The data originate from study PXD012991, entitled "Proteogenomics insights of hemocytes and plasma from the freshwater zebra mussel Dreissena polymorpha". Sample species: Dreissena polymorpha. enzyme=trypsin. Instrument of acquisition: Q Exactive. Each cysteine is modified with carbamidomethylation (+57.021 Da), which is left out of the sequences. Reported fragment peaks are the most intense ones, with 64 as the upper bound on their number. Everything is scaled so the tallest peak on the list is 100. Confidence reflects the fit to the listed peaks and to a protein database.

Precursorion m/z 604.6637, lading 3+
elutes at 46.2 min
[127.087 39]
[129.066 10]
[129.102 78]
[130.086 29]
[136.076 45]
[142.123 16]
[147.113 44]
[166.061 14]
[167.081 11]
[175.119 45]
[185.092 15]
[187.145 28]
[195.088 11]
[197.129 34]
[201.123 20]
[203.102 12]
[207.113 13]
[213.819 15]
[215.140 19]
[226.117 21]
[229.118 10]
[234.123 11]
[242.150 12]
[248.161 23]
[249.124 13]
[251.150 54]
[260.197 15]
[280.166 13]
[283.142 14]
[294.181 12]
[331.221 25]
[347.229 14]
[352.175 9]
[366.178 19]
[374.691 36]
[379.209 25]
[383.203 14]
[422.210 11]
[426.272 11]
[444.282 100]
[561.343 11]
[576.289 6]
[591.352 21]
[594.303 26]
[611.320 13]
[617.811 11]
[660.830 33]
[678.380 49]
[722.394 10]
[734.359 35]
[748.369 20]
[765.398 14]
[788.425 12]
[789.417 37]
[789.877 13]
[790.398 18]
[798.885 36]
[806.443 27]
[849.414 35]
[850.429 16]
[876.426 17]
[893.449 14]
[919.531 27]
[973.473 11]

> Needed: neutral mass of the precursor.
First m/z − 1.00728, then × 3: 1810.969 Da.

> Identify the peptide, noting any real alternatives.
1) LHQTNK[Carbamyl]QLQSFPSLK (highly likely)

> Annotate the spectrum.
y1+ at 147.113, y2+ at 260.197, y3+ at 347.229, y4+ at 444.282, y5+ at 591.352, y6+ at 678.380, y7+ at 806.443, y8+ at 919.531, b2+ at 251.150, b3+ at 379.209, b5+ at 594.303, b6+ at 765.398, b6++ at 383.203, b7+ at 893.449, b10++ at 611.320, y1-H2O+ at 129.102, y1-NH3+ at 130.086, y4-H2O+ at 426.272, y7-H2O+ at 788.425, y7-NH3+ at 789.417, b5-H2O+ at 576.289, b6-NH3+ at 748.369, b6-NH3++ at 374.691, b7-NH3+ at 876.426, PS-H2O internal at 167.081, PS internal at 185.092, SL internal at 201.123, QL internal at 242.150

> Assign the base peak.
m/z 444.282 is due to y4+, that is, the last 4 residues (PSLK), charge 1+.